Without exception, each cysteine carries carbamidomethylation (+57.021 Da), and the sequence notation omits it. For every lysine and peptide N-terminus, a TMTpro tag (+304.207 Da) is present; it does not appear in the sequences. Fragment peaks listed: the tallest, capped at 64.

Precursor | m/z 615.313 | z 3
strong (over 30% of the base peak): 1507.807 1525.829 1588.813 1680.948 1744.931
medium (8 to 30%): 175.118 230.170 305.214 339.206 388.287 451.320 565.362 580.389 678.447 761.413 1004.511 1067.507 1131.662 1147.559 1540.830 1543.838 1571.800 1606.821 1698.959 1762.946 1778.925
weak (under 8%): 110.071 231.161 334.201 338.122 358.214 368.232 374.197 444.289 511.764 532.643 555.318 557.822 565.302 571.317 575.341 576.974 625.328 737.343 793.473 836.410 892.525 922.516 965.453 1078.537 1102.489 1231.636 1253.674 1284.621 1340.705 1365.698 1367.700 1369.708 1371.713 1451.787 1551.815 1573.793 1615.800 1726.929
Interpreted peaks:
mz,ion
451.320,y1 +K
565.362,y2 +N
678.447,y3 +L
793.473,y4 +D
922.516,y5 +E
231.161,b1^2 +R
339.206,b3-H3PO4^2
1102.489,b6-CH4SO
580.389,a2
305.214,whole tag
Peptide: RFS[Phospho]M[Oxidation]EDLNK
Est. probability: 90%
Modified residues: phosphorylation on S3 and oxidation on M4; Formula: C64[13C]14H129N16[15N]4O26PS; Theoretical neutral mass: 1842.9196 Da; Share of listed intensity explained: 13%; Bonds covered: 6 of 8; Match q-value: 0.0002; Protein match: Cyclin-dependent kinase 18 (Cdk18, Q04899)

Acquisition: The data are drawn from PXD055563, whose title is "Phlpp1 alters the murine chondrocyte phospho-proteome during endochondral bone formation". This one is from Mus musculus. The study asks whether the phosphatases Phlpp1 and Phlpp2 regulate endochondral ossification and how their loss changes chondrocyte signaling. Chondrocytes from wild type, Phlpp1-/-, Phlpp2-/- and Phlpp1/2 double knockout mice were profiled by TMTpro-multiplexed total and phospho-proteomics, alongside transcriptomics. Experimental condition: material: chondrocytes; extract: phosphopeptide enriched (Fe-NTA); fraction: 08. Protein cleavage by trypsin. The instrument used was Orbitrap Fusion Lumos.